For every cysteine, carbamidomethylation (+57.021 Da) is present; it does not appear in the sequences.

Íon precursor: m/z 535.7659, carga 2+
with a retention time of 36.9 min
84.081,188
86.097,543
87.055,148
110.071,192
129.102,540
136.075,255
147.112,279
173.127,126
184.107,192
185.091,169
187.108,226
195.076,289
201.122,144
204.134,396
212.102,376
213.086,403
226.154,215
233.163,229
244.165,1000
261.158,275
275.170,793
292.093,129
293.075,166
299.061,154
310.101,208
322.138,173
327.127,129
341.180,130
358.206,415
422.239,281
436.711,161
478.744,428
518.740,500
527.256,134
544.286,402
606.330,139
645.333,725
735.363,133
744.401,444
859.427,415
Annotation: {"y1": 147.112, "y2": 244.165, "y3": 358.206, "y4": 544.286, "y5": 645.333, "y6": 744.401, "y7": 859.427, "y8^2": 478.744, "b2": 212.102, "b3": 327.127, "y1-18": 129.102, "y2-18": 226.154, "y3-17": 341.180, "b2-17": 195.076, "b3-17": 310.101, "a1": 87.055, "a2": 184.107, "int VT-28": 173.127, "int PD-28": 185.091, "int VT": 201.122, "int PD": 213.086, "immonium K-17": 84.081}
ID: NPDVTWNPK, 99%
Elemental formula: C48H71N13O15
Theoretical neutral mass: 1069.5193 Da
Matched intensity: 60%
Bonds covered: 8 of 8
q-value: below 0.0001
Taxon: Nasonia vitripennis

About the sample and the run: Organism(s): Nasonia vitripennis. Digested with trypsin. What were the spectra measured on? Q Exactive HF.